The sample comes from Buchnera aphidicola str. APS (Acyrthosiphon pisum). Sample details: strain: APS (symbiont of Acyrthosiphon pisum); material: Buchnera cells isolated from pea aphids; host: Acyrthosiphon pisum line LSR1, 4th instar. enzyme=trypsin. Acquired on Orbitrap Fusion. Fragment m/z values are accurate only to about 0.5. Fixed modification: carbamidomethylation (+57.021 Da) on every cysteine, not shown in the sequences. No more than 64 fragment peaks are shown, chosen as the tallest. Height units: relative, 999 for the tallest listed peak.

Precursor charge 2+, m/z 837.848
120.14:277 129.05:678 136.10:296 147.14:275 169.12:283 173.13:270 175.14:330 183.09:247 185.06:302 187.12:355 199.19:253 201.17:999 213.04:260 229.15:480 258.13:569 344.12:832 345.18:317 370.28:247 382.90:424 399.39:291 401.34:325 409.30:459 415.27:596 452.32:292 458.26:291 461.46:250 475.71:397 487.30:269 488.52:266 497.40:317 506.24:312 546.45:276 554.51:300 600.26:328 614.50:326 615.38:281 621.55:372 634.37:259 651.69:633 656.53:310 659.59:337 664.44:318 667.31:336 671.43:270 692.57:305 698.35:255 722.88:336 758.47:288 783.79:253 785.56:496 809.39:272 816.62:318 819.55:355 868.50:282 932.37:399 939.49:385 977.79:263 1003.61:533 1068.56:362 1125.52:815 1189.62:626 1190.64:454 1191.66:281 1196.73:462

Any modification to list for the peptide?
Yes. On the peptide: oxidation on M9.

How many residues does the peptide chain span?
A total of 16 residues.

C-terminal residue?
R = arginine.

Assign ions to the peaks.
120.14 imm(F), 175.14 y1, 201.17 a2, 229.15 b2, 344.12 b3, 409.30 y3, 415.27 b4, 458.26 a5, 698.35 y6, 785.56 y7, 932.37 y8, 1003.61 y9, 1189.62 y11, 1190.64 y11 iso1

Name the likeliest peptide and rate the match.
DIDAAGEAM(+15.99)SSSDSFR
Match confidence: 0.99

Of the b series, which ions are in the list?
b2, b3 and b4.

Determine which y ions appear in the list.
y1, y3, y6, y7, y8, y9 and y11.

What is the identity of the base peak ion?
The peak at m/z 201.17 comes from a2, that is, the first 2 residues (DI), charge 1+, minus CO.

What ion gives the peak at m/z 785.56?
m/z 785.56, ion y7, the last 7 residues (SSSDSFR), charge 1+.